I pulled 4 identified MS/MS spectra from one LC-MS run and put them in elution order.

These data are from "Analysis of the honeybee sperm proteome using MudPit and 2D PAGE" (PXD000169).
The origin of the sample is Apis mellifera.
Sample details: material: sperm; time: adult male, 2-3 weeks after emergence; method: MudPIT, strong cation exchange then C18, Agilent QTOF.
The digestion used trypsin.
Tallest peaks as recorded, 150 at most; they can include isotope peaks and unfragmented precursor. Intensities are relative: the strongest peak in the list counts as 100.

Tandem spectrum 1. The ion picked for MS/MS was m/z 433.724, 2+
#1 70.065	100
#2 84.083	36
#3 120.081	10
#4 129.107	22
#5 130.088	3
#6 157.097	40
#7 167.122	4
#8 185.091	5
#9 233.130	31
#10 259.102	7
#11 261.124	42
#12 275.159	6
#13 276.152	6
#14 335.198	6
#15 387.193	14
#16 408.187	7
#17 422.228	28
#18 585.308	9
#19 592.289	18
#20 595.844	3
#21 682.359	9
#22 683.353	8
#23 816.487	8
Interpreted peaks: 422.228: y3, 585.308: y4, 682.359: y5, 185.091: b2, 592.289: b5, 130.088: y1-NH3, 157.097: a2, 233.130: internal-PY-CO, 261.124: internal-PY, 408.187: internal-PYF, 70.065: imm(P), 84.083: imm(K-NH3), 120.081: imm(F), 683.353: y5 13C
Candidates, best first:
1. SPPYFQK	0.99

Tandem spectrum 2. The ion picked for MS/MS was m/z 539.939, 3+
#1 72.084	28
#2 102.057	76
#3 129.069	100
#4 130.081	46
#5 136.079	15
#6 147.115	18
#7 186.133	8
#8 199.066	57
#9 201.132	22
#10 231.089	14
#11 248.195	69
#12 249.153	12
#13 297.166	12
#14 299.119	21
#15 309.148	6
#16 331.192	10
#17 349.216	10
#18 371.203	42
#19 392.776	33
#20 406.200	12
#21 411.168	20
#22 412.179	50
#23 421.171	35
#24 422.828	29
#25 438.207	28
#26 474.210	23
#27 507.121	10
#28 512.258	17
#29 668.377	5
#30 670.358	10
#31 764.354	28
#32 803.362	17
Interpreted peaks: 147.115: y1, 349.216: y3, 668.377: y6, 129.069: b2, 421.171: b4, 297.166: y5-H2O 2+, 406.200: internal-EYI, 72.084: imm(V), 102.057: imm(E), 136.079: imm(Y)
Candidates, best first:
1. GAEYIVESTGVYTTK	0.85

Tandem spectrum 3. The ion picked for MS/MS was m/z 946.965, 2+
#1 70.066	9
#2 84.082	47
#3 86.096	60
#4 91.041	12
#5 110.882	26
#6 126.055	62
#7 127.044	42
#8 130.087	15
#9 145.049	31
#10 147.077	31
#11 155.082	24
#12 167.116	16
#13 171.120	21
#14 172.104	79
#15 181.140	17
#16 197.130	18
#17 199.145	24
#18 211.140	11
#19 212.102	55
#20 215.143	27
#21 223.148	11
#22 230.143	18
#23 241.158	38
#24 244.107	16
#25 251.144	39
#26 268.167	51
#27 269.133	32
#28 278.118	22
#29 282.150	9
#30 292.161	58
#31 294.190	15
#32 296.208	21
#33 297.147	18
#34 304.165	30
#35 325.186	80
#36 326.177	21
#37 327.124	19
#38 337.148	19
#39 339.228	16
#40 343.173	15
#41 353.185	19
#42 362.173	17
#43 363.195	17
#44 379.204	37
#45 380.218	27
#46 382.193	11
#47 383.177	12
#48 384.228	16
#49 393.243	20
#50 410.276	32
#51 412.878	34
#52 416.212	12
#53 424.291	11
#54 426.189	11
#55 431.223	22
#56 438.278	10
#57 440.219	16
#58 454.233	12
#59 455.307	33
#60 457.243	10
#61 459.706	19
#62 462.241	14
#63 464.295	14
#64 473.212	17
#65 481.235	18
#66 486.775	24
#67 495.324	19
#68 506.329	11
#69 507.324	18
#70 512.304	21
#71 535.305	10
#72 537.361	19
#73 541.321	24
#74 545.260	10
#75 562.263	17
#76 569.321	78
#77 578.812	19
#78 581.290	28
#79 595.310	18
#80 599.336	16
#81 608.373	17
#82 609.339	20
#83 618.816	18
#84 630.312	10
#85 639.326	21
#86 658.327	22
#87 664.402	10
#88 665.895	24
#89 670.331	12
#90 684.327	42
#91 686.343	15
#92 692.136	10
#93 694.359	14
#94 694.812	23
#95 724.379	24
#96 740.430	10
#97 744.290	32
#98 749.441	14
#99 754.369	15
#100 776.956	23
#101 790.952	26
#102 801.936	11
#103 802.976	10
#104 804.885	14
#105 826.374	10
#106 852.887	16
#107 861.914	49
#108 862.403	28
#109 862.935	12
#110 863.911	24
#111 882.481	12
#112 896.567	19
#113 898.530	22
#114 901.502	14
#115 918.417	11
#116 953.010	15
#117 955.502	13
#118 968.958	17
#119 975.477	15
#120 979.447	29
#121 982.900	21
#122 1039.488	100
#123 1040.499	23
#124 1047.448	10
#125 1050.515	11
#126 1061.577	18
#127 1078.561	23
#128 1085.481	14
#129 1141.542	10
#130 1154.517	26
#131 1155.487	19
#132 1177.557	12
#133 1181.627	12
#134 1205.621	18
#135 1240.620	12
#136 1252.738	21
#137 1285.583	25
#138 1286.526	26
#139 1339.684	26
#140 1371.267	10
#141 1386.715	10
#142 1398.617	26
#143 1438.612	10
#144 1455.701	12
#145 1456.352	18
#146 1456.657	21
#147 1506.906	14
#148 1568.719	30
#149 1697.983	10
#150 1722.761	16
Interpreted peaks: 379.204: y3, 639.326: y5, 1039.488: y9, 1154.517: y10, 1285.583: y11, 1398.617: y12, 1455.701: y13, 1568.719: y14, 1722.761: y16, 861.914: y16 2+, 268.167: b3, 325.186: b4, 438.278: b5, 608.373: b7, 362.173: y3-NH3, 1438.612: y13-NH3, 804.885: y15-NH3 2+, 852.887: y16-H2O 2+, 410.276: a5, 70.066: imm(P), 86.096: imm(L/I), 862.403: y16 2+ 13C, 1040.499: y9 13C
Candidates, best first:
1. GLPGLGLMDPSESPYFGR	0.99

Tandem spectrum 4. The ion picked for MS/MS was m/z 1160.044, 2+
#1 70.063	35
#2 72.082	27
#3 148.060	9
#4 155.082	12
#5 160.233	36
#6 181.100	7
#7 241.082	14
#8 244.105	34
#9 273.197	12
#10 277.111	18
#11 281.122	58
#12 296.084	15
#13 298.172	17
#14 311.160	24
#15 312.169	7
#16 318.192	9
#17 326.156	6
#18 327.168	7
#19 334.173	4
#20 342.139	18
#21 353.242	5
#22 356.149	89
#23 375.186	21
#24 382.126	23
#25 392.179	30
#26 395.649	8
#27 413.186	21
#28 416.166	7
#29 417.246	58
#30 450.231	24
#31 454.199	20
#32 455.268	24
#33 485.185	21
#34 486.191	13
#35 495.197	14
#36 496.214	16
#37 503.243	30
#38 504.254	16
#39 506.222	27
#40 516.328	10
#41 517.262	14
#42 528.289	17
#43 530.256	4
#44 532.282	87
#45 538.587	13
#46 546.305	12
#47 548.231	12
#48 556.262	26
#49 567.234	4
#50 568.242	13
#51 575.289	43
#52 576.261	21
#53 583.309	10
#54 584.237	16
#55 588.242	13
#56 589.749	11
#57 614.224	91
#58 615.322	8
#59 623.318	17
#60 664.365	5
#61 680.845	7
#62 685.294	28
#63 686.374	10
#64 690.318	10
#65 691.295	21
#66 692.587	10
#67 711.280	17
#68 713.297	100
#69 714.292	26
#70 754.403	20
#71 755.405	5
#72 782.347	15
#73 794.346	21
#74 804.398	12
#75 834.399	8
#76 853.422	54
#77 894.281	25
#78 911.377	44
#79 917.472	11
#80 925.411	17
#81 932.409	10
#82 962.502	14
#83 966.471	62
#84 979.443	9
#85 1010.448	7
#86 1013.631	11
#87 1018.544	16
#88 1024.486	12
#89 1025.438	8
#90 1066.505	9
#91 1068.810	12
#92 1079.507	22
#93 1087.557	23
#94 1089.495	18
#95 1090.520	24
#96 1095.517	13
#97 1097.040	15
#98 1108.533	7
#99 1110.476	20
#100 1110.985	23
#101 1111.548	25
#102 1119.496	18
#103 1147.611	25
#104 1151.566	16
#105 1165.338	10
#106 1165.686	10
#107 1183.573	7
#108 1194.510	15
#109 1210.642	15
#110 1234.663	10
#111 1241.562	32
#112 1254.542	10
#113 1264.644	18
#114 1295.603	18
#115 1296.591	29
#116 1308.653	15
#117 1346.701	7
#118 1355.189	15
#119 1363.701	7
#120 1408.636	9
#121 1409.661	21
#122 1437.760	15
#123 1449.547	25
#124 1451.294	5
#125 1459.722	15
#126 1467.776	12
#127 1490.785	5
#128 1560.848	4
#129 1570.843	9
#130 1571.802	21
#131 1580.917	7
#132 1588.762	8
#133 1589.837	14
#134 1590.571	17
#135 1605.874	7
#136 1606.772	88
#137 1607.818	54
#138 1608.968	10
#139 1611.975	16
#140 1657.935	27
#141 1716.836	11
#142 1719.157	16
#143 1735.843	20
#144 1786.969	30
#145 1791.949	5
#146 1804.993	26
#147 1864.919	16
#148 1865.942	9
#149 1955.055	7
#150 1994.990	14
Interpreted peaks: 375.186: y3, 504.254: y4, 575.289: y5, 690.318: y6, 966.471: y8, 1079.507: y9, 1295.603: y11, 1408.636: y12, 1606.772: y14, 1735.843: y15, 1864.919: y16, 1110.476: y19 2+, 584.237: b5, 713.297: b6, 911.377: b8, 1024.486: b9, 1588.762: y14-H2O, 298.172: a3, 556.262: a5, 685.294: a6, 1151.566: prec-NH3 2+, 356.149: internal-PEE, 392.179: internal-LYD, 485.185: internal-PEEE, 614.224: internal-PEEEE, 711.280: internal-PEEEEP, 70.063: imm(P), 72.082: imm(V), 486.191: internal-PEEE 13C, 714.292: b6 13C, 1110.985: y19 2+ 13C, 1865.942: y16 13C
Candidates, best first:
1. VPEEEEPTLTDILYDAEEAR	0.99